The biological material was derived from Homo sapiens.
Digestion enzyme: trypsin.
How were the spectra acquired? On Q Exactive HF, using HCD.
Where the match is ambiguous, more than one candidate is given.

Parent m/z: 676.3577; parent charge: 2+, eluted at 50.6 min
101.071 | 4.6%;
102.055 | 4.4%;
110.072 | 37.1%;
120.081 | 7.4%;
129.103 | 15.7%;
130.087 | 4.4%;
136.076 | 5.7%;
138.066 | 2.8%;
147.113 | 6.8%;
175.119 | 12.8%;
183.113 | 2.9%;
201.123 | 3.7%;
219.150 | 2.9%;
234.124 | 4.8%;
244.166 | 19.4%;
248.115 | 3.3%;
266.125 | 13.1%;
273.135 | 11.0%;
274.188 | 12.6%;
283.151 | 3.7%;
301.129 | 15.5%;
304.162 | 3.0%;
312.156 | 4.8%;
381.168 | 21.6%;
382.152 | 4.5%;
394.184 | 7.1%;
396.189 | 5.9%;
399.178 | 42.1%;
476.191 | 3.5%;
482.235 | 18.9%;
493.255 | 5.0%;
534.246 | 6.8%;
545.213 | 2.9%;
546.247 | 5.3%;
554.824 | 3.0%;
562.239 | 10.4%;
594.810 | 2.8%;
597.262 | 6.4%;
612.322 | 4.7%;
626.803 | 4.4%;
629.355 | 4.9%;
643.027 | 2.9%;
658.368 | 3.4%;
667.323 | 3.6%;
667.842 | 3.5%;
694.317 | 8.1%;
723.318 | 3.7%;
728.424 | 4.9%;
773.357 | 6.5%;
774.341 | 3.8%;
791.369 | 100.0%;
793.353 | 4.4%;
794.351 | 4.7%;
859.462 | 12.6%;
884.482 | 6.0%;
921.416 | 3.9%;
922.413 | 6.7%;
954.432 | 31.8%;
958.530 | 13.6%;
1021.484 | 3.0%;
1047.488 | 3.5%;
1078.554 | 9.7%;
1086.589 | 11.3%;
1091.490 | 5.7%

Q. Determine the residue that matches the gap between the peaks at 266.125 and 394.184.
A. Gap of 128.059 observed, consistent with residue mass 128.059 for glutamine (Q).

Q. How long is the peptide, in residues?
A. Residues: 12.

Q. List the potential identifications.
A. AGHQVMVFVHAR, probability 99%

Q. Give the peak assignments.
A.
101.071	a2
110.072	immonium H
120.081	immonium F
175.119	y1
248.115	b3-18
266.125	b3
394.184	b4
493.255	b5
612.322	y10^2
629.355	y5
667.842	parent-17^2
728.424	y6
859.462	y7
958.530	y8
1086.589	y9

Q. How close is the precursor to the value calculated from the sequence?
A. With a calculated m/z of 676.3562, the error comes to +2.2 ppm.